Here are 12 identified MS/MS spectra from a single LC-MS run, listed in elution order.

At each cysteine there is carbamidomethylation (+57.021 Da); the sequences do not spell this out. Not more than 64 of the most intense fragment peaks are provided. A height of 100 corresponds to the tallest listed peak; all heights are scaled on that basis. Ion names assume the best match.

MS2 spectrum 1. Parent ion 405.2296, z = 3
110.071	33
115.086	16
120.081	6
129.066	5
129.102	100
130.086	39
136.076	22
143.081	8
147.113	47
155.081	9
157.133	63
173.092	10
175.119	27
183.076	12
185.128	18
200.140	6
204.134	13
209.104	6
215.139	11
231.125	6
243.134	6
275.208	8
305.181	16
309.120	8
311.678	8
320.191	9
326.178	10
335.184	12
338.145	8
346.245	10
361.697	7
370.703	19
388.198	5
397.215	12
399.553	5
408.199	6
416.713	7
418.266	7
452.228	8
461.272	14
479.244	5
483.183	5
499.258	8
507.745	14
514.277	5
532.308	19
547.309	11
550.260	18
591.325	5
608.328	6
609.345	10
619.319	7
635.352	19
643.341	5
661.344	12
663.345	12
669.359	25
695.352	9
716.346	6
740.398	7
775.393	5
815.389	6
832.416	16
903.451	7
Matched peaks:
147.113	y1 +K
204.134	y2 +G
305.181	y3 +T
418.266	y4 +I
547.309	y5 +E
479.244	y8++ +HCI
129.102	b2++ +KK
130.086	y1-NH3
399.553	prec-NH3+++
110.071	Imm-H
Likeliest peptide: KKHCIEITGK, probability 99%
Theoretical neutral mass: 1212.6649 Da

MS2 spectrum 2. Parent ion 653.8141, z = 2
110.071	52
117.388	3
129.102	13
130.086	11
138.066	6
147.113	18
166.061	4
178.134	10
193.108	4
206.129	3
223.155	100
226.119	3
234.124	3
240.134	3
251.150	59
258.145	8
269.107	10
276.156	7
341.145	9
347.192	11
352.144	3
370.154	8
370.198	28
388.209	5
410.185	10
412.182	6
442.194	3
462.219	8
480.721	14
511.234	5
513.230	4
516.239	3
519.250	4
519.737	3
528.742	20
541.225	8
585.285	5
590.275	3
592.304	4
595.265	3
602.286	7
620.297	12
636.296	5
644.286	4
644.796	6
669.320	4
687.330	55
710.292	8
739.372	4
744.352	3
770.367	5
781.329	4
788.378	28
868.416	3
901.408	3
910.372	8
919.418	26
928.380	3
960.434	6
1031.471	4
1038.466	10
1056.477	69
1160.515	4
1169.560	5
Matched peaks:
147.113	y1 +K
276.156	y2 +E
347.192	y3 +A
462.219	y4 +D
590.275	y5 +Q
687.330	y6 +P
788.378	y7 +T
919.418	y8 +M
1056.477	y9 +H
528.742	y9++
1169.560	y10 +I
585.285	y10++
251.150	b2 +HI
388.209	b3 +H
519.250	b4 +M
620.297	b5 +T
960.434	b8 +PQD
480.721	b8++
1031.471	b9 +A
516.239	b9++
1160.515	b10 +E
129.102	y1-H2O
130.086	y1-NH3
258.145	y2-H2O
669.320	y6-H2O
770.367	y7-H2O
901.408	y8-H2O
1038.466	y9-H2O
519.737	y9-H2O++
370.198	b3-H2O
602.286	b5-H2O
223.155	a2
592.304	a5
226.119	PQ internal
269.107	HM internal
341.145	PQD internal
352.144	HMT-H2O internal
370.154	HMT internal
412.182	PQDA internal
442.194	TPQD internal
541.225	PQDAE internal
110.071	Imm-H
Likeliest peptide: HIHMTPQDAEK, probability 99%
Theoretical neutral mass: 1305.6136 Da

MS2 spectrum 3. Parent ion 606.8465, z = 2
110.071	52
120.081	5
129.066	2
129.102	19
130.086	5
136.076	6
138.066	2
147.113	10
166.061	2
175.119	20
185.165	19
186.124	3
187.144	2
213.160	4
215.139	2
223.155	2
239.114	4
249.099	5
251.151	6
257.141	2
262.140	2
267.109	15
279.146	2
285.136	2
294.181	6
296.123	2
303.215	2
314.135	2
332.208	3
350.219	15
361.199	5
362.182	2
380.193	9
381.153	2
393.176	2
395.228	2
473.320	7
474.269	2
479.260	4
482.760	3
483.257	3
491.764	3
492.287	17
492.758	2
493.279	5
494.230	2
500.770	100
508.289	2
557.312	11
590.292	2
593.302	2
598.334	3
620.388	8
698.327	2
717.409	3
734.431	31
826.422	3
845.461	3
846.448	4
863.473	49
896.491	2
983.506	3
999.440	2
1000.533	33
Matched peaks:
175.119	y1 +R
303.215	y2 +K
473.320	y4 +GL
620.388	y5 +F
734.431	y6 +N
863.473	y7 +E
1000.533	y8 +H
500.770	y8++
557.312	y9++ +I
213.160	b2 +VI
350.219	b3 +H
479.260	b4 +E
593.302	b5 +N
717.409	y6-NH3
845.461	y7-H2O
846.448	y7-NH3
983.506	y8-NH3
491.764	y8-H2O++
332.208	b3-H2O
185.165	a2
598.334	prec-NH3++
223.155	IH-CO internal
239.114	HE-CO internal
249.099	HE-H2O internal
251.151	IH internal
267.109	HE internal
362.182	IHE-H2O internal
380.193	IHE internal
381.153	HEN internal
110.071	Imm-H
120.081	Imm-F
Likeliest peptide: VIHENFGLKR, probability 99%
Theoretical neutral mass: 1211.6775 Da

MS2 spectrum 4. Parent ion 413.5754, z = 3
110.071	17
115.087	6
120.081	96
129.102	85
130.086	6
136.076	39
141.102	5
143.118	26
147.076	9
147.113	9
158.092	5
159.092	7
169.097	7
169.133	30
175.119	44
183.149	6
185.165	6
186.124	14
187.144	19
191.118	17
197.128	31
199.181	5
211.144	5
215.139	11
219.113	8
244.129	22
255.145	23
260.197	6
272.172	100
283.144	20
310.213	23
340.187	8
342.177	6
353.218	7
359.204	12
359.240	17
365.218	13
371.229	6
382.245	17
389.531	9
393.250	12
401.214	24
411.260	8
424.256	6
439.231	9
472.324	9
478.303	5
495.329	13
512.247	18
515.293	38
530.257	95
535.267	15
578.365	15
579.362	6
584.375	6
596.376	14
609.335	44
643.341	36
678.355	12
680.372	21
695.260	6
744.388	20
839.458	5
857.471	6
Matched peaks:
175.119	y1 +R
272.172	y2 +P
401.214	y3 +E
530.257	y4 +E
643.341	y5 +I
744.388	y6 +T
857.471	y7 +L
186.124	b2 +GK
382.245	b4 +PV
495.329	b5 +L
596.376	b6 +T
158.092	y1-NH3
255.145	y2-NH3
512.247	y4-H2O
839.458	y7-H2O
169.097	b2-NH3
365.218	b4-NH3
478.303	b5-NH3
578.365	b6-H2O
310.213	PVL internal
411.260	PVLT internal
Likeliest peptide: GKPVLTIEEPR, probability 98%
Theoretical neutral mass: 1237.7030 Da

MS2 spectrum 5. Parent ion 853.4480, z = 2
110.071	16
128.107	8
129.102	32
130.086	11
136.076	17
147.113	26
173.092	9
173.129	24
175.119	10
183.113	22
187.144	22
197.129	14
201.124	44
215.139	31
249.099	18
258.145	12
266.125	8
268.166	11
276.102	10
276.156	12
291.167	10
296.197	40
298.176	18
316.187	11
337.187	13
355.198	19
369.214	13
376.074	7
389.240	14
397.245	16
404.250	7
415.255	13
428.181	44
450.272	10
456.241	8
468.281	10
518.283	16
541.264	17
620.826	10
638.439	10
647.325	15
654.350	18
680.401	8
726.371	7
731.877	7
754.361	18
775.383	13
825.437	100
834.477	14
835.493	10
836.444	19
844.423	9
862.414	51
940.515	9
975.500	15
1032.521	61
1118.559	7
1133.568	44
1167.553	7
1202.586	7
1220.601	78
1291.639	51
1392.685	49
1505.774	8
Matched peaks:
147.113	y1 +K
276.156	y2 +E
389.240	y3 +I
518.283	y4 +E
647.325	y5 +E
775.383	y6 +Q
862.414	y7 +S
975.500	y8 +L
1032.521	y9 +G
1133.568	y10 +T
1220.601	y11 +S
1291.639	y12 +A
1392.685	y13 +T
1505.774	y14 +I
201.124	b2 +VT
415.255	b4 +IT
129.102	y1-H2O
130.086	y1-NH3
258.145	y2-H2O
1202.586	y11-H2O
183.113	b2-H2O
296.197	b3-H2O
397.245	b4-H2O
468.281	b5-H2O
173.129	a2
173.092	TA internal
187.144	TI-CO internal
197.129	TI-H2O internal
215.139	TI internal
298.176	TIT-H2O internal
316.187	TIT internal
Likeliest peptide: VTITASTGLSQEEIEK, probability 99%
Theoretical neutral mass: 1704.8782 Da

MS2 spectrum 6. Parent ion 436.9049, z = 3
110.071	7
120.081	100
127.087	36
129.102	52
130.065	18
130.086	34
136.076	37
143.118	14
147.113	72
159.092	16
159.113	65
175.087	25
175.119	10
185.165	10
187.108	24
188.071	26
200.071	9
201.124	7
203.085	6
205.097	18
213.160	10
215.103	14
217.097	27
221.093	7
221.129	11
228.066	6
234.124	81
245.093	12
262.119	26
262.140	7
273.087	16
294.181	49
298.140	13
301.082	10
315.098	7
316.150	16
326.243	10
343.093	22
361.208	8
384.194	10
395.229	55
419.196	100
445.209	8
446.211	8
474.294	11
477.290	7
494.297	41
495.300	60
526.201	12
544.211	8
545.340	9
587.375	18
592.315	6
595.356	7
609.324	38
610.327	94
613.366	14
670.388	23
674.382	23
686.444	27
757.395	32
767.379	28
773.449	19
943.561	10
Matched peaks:
175.119	y1 +R
545.340	y4 +EIK
674.382	y5 +E
773.449	y6 +V
943.561	y8 +GL
203.085	b2 +AM
610.327	y10-H2O++
175.087	a2
136.076	Imm-Y
Likeliest peptide: AMYGLVEEIKR, probability 90%
Theoretical neutral mass: 1307.6908 Da

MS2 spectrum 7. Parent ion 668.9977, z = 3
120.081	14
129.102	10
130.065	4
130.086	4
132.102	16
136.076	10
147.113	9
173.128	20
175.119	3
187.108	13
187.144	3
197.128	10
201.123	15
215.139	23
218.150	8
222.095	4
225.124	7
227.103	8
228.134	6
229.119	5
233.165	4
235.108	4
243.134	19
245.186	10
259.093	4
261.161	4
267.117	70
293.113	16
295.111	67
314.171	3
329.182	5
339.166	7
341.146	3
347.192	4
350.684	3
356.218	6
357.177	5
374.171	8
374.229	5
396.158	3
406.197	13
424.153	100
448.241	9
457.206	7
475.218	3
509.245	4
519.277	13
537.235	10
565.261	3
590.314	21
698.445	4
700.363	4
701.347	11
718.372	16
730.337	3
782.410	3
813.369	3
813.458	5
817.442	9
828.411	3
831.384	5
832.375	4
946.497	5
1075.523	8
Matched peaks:
147.113	y1 +K
218.150	y2 +A
347.192	y3 +E
448.241	y4 +T
519.277	y5 +A
590.314	y6 +A
718.372	y7 +Q
817.442	y8 +V
1075.523	y10 +EE
243.134	b2 +EI
357.177	b3 +N
730.337	b6 +PEF
831.384	b7 +T
129.102	y1-H2O
130.086	y1-NH3
201.123	y2-NH3
700.363	y7-H2O
701.347	y7-NH3
350.684	y7-H2O++
225.124	b2-H2O
339.166	b3-H2O
565.261	b5-H2O
215.139	a2
329.182	a3
341.146	NPE internal
374.171	PEF internal
475.218	PEFT internal
120.081	Imm-F
Likeliest peptide: EINPEFTVEEVQAATEAK, probability 99%
Theoretical neutral mass: 2003.9688 Da

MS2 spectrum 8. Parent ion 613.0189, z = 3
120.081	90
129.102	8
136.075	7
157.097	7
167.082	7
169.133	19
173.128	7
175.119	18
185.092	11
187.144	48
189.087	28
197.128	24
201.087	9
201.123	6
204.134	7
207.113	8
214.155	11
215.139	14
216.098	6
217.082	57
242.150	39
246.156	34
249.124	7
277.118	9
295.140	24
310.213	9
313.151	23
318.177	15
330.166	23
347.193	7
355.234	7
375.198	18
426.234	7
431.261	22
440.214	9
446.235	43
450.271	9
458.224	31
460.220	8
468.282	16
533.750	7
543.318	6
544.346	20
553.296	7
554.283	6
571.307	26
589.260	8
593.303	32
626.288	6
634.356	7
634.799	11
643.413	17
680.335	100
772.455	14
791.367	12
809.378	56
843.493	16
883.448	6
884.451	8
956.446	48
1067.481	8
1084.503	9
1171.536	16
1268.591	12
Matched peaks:
204.134	y2 +GK
318.177	y3 +N
431.261	y4 +L
544.346	y5 +I
643.413	y6 +V
772.455	y7 +E
843.493	y8 +A
215.139	b2 +TL
129.102	y1-H2O
197.128	b2-H2O
187.144	a2
Likeliest peptide: TLPVLGTPSQAEVILNGK, probability 90%
Theoretical neutral mass: 1836.0357 Da
Likely also present: SEIQLPSQFESFAEAR (3+, m/z 613.64): y1 175.119, b2 217.082, y2 246.156, b3 330.166, y3 375.198, y4 446.235, b4 458.224, b5 571.307, y5 593.303, y6 680.335, y7 809.378, b8 883.448, y8 956.446, y9 1084.503, y10 1171.536, y11 1268.591

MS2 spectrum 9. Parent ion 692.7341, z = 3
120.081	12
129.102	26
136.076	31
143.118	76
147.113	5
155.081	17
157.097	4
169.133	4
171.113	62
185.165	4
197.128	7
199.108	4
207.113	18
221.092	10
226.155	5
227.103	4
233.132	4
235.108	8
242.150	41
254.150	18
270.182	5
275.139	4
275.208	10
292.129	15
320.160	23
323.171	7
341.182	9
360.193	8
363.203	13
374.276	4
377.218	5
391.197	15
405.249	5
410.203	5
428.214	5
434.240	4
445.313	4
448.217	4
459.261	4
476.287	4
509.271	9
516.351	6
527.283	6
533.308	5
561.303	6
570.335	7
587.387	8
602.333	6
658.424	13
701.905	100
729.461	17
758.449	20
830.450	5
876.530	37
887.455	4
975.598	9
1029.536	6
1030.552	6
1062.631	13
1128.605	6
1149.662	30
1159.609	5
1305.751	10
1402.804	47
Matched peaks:
147.113	y1 +K
275.208	y2 +K
374.276	y3 +V
445.313	y4 +A
516.351	y5 +A
587.387	y6 +A
658.424	y7 +A
729.461	y8 +A
876.530	y9 +F
975.598	y10 +V
1062.631	y11 +S
1149.662	y12 +S
1305.751	y14 +GV
1402.804	y15 +P
701.905	y15++
758.449	y16++ +I
171.113	b2 +GI
242.150	b3 +A
561.303	b6 +YGV
129.102	y1-H2O
143.118	a2
533.308	a6
155.081	PG internal
157.097	GV internal
207.113	AY-CO internal
221.092	YG internal
235.108	AY internal
254.150	PGV internal
270.182	GVI internal
292.129	AYG internal
320.160	YGV internal
341.182	PGVS internal
391.197	AYGV internal
428.214	PGVSS internal
527.283	PGVSSV internal
120.081	Imm-F
136.076	Imm-Y
Likeliest peptide: GIAYGVIPGVSSVFAAAAAVKK, probability 99%
Theoretical neutral mass: 2075.1779 Da

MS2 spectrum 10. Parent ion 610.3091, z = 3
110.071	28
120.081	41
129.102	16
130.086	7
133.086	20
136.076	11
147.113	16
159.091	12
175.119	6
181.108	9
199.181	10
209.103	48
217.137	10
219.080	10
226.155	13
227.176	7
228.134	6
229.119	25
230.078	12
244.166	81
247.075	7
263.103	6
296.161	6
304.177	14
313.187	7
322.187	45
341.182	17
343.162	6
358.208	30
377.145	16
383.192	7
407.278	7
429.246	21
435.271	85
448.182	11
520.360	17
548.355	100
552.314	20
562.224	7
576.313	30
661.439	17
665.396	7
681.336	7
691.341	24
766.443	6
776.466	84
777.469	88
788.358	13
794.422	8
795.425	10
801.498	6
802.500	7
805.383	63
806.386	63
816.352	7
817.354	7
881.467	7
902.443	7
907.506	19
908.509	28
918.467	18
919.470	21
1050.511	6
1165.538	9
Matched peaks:
175.119	y1 +R
552.314	y4 +YTL
665.396	y5 +L
766.443	y6 +T
881.467	y7 +D
120.081	Imm-F
136.076	Imm-Y
159.091	Imm-W
Likeliest peptide: SAWEFIDVDTLYTLR, probability 90%
Theoretical neutral mass: 1827.9043 Da
Likely also present: HAILIIDMLNDFANPK (3+, m/z 608.99): y1 147.113, b2 209.103, y2 244.166, b3 322.187, y3 358.208, y4 429.246, b4 435.271, b5 548.355, y5 576.313, b6 661.439, y6 691.341, b7 776.466, y7 805.383, b8 907.506, y8 918.467

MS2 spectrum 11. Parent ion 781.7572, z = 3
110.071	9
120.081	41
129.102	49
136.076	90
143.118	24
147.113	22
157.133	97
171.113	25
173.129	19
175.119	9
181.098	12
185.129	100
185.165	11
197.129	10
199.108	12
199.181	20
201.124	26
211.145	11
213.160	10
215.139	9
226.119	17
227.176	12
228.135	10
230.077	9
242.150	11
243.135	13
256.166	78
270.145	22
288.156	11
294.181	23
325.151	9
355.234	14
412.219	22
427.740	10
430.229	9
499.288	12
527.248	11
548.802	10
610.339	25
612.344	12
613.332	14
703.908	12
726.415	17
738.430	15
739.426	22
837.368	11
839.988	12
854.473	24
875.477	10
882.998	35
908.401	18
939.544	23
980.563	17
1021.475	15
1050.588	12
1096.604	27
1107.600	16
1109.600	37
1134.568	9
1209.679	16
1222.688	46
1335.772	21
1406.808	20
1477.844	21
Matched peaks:
147.113	y1 +K
837.368	y7
908.401	y8 +A
1021.475	y9 +L
1134.568	y10 +I
613.332	b5
726.415	b6 +I
854.473	b7 +Q
427.740	b7++
1096.604	b9 +LE
548.802	b9++
1209.679	b10 +L
129.102	y1-H2O
Likeliest peptide: RDIDIIQLELILADMESVEK, probability 90%
Theoretical neutral mass: 2342.2403 Da
Likely also present: AIAVGSPTVNNGYLSSIAAILEEIKGMKFK (4+, m/z 781.18): b2 185.129, b3 256.166, y2 294.181, b4 355.234, b6 499.288, y5 610.339, y6 738.430, y8 980.563, y9 1109.600, y10 1222.688, y11 1335.772, y12 1406.808, y13 1477.844

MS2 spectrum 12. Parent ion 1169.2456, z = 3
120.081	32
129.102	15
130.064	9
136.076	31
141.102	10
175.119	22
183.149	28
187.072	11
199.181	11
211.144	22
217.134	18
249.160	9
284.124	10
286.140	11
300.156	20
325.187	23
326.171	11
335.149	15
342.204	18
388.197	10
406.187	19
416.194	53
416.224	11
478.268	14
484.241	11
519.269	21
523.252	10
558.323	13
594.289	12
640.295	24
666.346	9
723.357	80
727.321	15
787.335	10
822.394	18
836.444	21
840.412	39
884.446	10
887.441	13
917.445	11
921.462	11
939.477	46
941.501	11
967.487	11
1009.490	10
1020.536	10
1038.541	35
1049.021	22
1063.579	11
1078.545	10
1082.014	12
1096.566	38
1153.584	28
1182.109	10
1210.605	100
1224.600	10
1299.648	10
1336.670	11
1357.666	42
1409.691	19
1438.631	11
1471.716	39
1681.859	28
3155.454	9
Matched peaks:
175.119	y1 +R
335.149	y2 +C
406.187	y3 +A
519.269	y4 +L
666.346	y5 +F
723.357	y6 +G
836.444	y7 +L
1096.566	y9 +PY
1153.584	y10 +G
1210.605	y11 +G
1357.666	y12 +F
1471.716	y13 +N
1681.859	y15 +PL
1049.021	y19++
484.241	b5
727.321	b8 +GAD
840.412	b9 +I
939.477	b10 +V
1038.541	b11 +V
1224.600	b13 +GE
1409.691	b15 +GQ
523.252	b6-H2O
594.289	b7-H2O
822.394	b9-H2O
921.462	b10-H2O
1020.536	b11-H2O
183.149	PL-CO internal
187.072	GE internal
211.144	PL internal
284.124	PGE internal
286.140	VGE internal
300.156	GEL internal
325.187	NPL internal
416.194	PFGN internal
120.081	Imm-F
136.076	Imm-Y
Likeliest peptide: SPGELGADIVVGEGQPFGNPLNFGGPYLGFLACR, probability 99%
Theoretical neutral mass: 3504.7136 Da

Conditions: Enzyme used for proteolysis: trypsin. Measured on Orbitrap Exploris 480 (HCD).